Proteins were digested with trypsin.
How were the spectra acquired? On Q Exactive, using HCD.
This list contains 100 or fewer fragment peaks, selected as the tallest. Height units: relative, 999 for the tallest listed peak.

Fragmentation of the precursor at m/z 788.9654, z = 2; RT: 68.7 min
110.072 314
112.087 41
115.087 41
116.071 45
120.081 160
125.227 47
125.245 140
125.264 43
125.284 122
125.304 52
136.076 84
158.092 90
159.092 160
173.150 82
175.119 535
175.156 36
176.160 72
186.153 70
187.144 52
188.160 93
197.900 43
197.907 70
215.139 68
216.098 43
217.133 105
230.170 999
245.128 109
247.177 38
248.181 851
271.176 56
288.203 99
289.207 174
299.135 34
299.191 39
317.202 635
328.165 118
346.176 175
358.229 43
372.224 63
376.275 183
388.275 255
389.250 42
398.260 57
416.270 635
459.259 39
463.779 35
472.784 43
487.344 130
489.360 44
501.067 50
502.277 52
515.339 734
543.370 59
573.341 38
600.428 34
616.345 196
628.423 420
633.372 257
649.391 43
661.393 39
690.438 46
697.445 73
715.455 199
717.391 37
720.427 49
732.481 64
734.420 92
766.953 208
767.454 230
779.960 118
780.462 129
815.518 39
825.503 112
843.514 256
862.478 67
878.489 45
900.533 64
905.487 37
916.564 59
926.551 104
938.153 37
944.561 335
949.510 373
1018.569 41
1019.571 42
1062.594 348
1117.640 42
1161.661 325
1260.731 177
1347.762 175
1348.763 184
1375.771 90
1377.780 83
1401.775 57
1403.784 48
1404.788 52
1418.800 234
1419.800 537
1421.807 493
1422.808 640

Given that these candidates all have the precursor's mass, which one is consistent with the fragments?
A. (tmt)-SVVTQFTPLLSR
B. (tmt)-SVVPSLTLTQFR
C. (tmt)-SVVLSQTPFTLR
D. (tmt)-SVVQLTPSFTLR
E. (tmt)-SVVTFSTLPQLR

C, (tmt)-SVVLSQTPFTLR.

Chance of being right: 99%
Peaks accounted for: 230.17 cleaved tag | 515.34 b3 | 317.20 b1 | 416.27 b2 | 175.12 y1 | 628.42 b4 | 949.51 y8 | 1062.59 y9 | 944.56 b7 | 1161.66 y10 | 633.37 y5 | 843.51 b6 | 388.28 a2 | 715.46 b5 | 616.35 y5-17 | 1260.73 y11 | 346.18 internal-TPF | 289.21 a1 | 120.08 imm(F) | 487.34 a3 | 780.46 prec-18(2+) isotope | 779.96 prec-18(2+) | 328.17 internal-TPF-18 | 825.50 b6-18 | 245.13 internal-PF | 217.13 internal-PF-28 | 926.55 b7-18 | 288.20 y2 | 734.42 y6 | 158.09 y1-17 | 697.45 b5-18 | 215.14 internal-TL | 862.48 y7 | 372.22 y3-17 | 916.56 a7 | 398.26 b2-18 | 271.18 y2-17 | 187.14 internal-TL-28 | 216.10 internal-SQ | 389.25 y3 | 112.09 imm(R-17) | 815.52 a6 | 459.26 internal-PFTL | 717.39 y6-17 | 600.43 a4